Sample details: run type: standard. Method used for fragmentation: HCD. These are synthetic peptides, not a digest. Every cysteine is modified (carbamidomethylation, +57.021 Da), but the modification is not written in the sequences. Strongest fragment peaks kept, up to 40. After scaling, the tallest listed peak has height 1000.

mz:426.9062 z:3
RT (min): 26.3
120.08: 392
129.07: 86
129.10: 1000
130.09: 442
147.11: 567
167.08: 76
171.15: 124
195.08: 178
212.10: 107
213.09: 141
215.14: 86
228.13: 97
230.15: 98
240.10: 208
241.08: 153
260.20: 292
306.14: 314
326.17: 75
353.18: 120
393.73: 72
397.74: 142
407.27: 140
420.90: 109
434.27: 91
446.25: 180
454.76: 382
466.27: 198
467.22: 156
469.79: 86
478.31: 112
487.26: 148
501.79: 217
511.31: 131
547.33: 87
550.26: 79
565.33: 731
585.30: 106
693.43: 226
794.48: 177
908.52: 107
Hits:
#1 QEINTKSAFLK, probability 99%
Mods: none | Calculated mass: 1277.6980 Da | Precursor error: -0.9 ppm | Explained intensity: 76% | Cleavages seen: 8 of 10 | Precursor neutral mass: 1277.697 Da | Stretches of unproven order: Q1-E2, S7-A8
Identified fragments: y1-H2O (129.10) | y5 (565.33) | y1 (147.11) | y1-NH3 (130.09) | imm(F) (120.08) | y8²⁺ (454.76) | SAF internal (306.14) | y2 (260.20) | y6 (693.43) | b2-H2O (240.10) | y8-NH3²⁺ (446.25) | y7 (794.48) | b4-H2O (467.22) | b2-NH3 (241.08) | y7²⁺ (397.74) | y3 (407.27) | y9²⁺ (511.31) | b3-H2O (353.18) | parent-H2O³⁺ (420.90) | y8 (908.52) | TK internal (230.15) | IN internal (228.13) | y5-H2O (547.33)